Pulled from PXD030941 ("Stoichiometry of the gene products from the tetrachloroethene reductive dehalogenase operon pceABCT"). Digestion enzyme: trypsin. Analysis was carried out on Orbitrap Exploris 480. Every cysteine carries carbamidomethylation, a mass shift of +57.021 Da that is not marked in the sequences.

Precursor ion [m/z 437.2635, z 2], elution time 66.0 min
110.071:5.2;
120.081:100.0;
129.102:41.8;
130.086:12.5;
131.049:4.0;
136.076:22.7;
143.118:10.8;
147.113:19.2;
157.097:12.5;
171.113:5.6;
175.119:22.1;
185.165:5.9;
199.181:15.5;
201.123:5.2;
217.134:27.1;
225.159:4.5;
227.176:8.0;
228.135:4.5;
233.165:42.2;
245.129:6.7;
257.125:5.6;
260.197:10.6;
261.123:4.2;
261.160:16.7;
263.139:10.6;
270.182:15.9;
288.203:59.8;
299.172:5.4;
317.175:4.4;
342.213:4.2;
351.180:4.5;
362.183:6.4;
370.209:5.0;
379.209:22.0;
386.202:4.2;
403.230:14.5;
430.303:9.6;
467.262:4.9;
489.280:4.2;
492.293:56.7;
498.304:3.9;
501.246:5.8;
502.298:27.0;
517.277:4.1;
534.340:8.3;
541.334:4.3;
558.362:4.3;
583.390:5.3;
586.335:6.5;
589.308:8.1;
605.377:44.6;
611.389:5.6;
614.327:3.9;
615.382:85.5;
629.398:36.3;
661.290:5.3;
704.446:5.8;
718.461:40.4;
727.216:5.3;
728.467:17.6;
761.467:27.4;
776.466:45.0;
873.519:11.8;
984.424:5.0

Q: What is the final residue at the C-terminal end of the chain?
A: Residue: lysine (K).

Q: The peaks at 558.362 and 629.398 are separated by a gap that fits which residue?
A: The interval measures 71.036 and matches alanine (A), residue mass 71.037.

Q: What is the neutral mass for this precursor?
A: That works out to 872.512 Da: (m/z − 1.00728) × 2.

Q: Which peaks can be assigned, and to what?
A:
120.081 → immonium F
129.102 → y1-18
130.086 → y1-17
147.113 → y1
217.134 → a2
245.129 → b2
257.125 → internal AQG
260.197 → y2
299.172 → internal QGL
370.209 → internal AQGL
430.303 → y4
501.246 → b5
541.334 → y5-17
558.362 → y5
586.335 → a6
614.327 → b6
629.398 → y6
776.466 → y7
873.519 → precursor

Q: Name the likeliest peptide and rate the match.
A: PFAQGLLK
How sure: 99%

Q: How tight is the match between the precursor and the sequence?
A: The error is +0.5 ppm relative to the theoretical m/z of 437.2633.

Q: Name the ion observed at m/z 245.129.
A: For m/z 245.129, the assignment is b2: the first 2 residues (PF), charge 1+.

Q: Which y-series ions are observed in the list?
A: y1, y2, y4, y5, y6 and y7.